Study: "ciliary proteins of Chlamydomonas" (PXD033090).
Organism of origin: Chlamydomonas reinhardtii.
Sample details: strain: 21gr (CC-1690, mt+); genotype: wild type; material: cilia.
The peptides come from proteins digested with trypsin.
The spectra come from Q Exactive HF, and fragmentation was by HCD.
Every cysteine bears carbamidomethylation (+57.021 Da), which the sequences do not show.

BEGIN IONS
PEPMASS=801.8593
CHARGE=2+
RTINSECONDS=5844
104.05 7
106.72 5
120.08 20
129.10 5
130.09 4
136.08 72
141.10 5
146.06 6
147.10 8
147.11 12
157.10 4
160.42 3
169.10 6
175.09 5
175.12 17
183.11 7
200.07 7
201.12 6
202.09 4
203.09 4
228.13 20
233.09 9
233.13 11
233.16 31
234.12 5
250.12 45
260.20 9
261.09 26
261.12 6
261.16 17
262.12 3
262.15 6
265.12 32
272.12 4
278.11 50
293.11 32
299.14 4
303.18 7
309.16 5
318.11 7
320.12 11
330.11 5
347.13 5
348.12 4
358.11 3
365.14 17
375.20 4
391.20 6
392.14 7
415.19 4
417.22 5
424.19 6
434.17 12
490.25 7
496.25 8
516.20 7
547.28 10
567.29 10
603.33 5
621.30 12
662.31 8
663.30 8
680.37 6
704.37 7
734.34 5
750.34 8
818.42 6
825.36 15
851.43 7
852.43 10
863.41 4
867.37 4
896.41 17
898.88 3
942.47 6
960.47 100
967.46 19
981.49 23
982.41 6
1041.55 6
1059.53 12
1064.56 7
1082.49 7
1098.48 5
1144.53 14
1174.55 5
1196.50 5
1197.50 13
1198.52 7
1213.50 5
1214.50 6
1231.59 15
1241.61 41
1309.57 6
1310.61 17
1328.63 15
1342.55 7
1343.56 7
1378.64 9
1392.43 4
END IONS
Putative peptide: LFEDMAAYDATAER
Posterior probability: 0.99
Chemical formula: C69H103N17O25S | Calculated monoisotopic mass: 1601.7032 Da | Matched intensity: 24% | Protein: Flagellar radial spoke protein 2 (RSP2, Q6UBQ3) | Position in protein: 525-538 | Taxon: Chlamydomonas reinhardtii
Interpreted peaks: Imm-M 104.05, Imm-F 120.08, Imm-Y 136.08, y1 175.12, a2 233.16, b2 261.16, int. DMA 318.11, y3 375.20, int. FED 392.14, y5 547.28, y6 662.31, y7 825.36, y8 896.41, y9 967.46, y10 1098.48, y11-NH3 1196.50, y11 1213.50, y11 13C 1214.50, y12 1342.55